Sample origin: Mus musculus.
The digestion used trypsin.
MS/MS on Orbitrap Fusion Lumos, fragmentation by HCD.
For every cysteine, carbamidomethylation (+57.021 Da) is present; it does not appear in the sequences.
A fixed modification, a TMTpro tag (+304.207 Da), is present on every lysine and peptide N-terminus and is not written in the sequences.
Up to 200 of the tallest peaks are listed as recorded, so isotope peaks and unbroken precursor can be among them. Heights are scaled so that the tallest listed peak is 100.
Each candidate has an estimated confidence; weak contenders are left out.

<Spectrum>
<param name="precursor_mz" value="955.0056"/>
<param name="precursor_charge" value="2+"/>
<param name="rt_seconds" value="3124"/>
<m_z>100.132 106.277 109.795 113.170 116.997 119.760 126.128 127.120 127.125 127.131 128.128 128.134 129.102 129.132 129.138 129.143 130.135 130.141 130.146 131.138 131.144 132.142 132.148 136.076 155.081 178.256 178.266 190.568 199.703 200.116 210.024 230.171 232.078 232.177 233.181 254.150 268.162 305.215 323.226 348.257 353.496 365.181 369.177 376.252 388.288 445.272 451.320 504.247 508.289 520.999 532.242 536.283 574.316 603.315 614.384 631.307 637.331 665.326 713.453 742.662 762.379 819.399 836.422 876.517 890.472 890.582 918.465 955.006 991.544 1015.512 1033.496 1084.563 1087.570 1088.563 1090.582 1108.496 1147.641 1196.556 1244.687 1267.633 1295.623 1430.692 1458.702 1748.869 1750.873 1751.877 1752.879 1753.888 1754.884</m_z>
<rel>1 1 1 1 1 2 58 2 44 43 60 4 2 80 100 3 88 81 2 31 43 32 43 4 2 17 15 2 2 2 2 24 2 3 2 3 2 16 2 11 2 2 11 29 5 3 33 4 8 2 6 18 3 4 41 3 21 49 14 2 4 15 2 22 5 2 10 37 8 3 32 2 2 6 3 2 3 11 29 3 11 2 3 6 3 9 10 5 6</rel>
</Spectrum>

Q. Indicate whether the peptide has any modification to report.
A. No, none to report.

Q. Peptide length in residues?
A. Its length is 11 residues.

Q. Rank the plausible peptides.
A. ACEPGVDYVYK
ID confidence: secure, 99%
Other possibilities: none

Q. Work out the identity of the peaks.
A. y1 +K at 451.320, y2 +Y at 614.384, y3 +V at 713.453, y4 +Y at 876.517, y5 +D at 991.544, y7 +GV at 1147.641, y7++ at 574.316, y8 +P at 1244.687, b1 +A at 376.252, b2 +C at 536.283, b3 +E at 665.326, b4 +P at 762.379, b5 +G at 819.399, b6 +V at 918.465, b7 +D at 1033.496, b8 +Y at 1196.556, b9 +V at 1295.623, b10 +Y at 1458.702, a1 at 348.257, a2 at 508.289, a3 at 637.331, a6 at 890.472, a9 at 1267.633, a10 at 1430.692, precursor++ at 955.006, internal PG at 155.081, internal PGV at 254.150, internal PGVD at 369.177, internal PGVDY at 532.242, internal PGVDYV at 631.307, immonium Y at 136.076, cleaved tag at 305.215, tag reporter at 126.128, tag reporter at 127.120, tag reporter at 127.125, tag reporter at 127.131, tag reporter at 128.128, tag reporter at 128.134, tag reporter at 129.132, tag reporter at 129.138, tag reporter at 129.143, tag reporter at 130.135, tag reporter at 130.141, tag reporter at 130.146, tag reporter at 131.138, tag reporter at 131.144, tag reporter at 132.142, tag reporter at 132.148

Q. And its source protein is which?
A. Complement C3 (C3, P01027), residues 1536 to 1546 (other genes whose proteins hold it: 1).

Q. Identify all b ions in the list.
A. b1, b2, b3, b4, b5, b6, b7, b8, b9 and b10.

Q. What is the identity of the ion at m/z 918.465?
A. m/z 918.465, ion b6, the first 6 residues (ACEPGV), charge 1+.

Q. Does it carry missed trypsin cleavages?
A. Missed sites: 0.